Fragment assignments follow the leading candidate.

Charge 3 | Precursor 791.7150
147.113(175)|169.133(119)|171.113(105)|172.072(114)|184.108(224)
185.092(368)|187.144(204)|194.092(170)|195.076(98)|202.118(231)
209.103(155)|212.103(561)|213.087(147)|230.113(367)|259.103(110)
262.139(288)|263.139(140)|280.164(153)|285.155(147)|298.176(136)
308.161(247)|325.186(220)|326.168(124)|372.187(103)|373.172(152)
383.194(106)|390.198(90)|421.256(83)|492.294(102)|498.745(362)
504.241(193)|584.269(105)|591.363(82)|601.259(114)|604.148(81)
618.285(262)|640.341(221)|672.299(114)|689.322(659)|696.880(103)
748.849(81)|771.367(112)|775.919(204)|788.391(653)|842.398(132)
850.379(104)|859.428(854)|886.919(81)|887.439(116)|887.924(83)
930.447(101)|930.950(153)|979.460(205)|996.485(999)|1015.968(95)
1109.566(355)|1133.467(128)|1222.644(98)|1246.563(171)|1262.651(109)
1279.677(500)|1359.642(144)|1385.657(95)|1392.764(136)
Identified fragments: y1 = 147.113; y2 = 262.139; y3 = 390.198; y4 = 504.241; y5 = 618.285; y6 = 689.322; y7 = 788.391; y8 = 859.428; y9 = 996.485; y9(2+) = 498.745; y10 = 1109.566; y11 = 1222.644; y12 = 1279.677; y12(2+) = 640.341; y13 = 1392.764; y13(2+) = 696.880; y15(2+) = 775.919; y16(2+) = 886.919; y17(2+) = 930.447; y19(2+) = 1015.968; b2 = 230.113; y3-H2O = 372.187; y3-NH3 = 373.172; y5-NH3 = 601.259; y6-NH3 = 672.299; y7-NH3 = 771.367; y8-NH3 = 842.398; y9-NH3 = 979.460; y12-NH3 = 1262.651; b2-H2O = 212.103; b2-NH3 = 213.087; b3-H2O = 325.186; b3-NH3 = 326.168; b4-NH3 = 383.194; b6-NH3 = 584.269; b11-H2O = 1133.467; b12-H2O = 1246.563; b13-H2O = 1359.642; b14-H2O(2+) = 748.849; a2 = 202.118; int. IG = 171.113; int. GN = 172.072; int. HA = 209.103; int. GNS = 259.103; int. IGN = 285.155; int. GLIH = 421.256; y17(2+)+i = 930.950
What it could be: {"QTIGNSC(+119.00)GTIGLIHAVANNQDK": 0.90}
Mods: cysteinylation on C7
Matched intensity: 81%
Cleavages seen: 18 of 21
Source protein: Ubiquitin carboxyl-terminal hydrolase isozyme L1 (UCHL1, P09936)
Residues whose order the peaks leave open: Q1-T2, G4-N5, G8-T9

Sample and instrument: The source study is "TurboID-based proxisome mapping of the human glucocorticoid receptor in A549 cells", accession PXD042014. Taxon: Homo sapiens. Sample conditions: strain: A549; material: cells; extract: streptavidin pull-down of biotinylated proteins. Digestion was done with trypsin. Instrument: Q Exactive HF; fragmentation: HCD.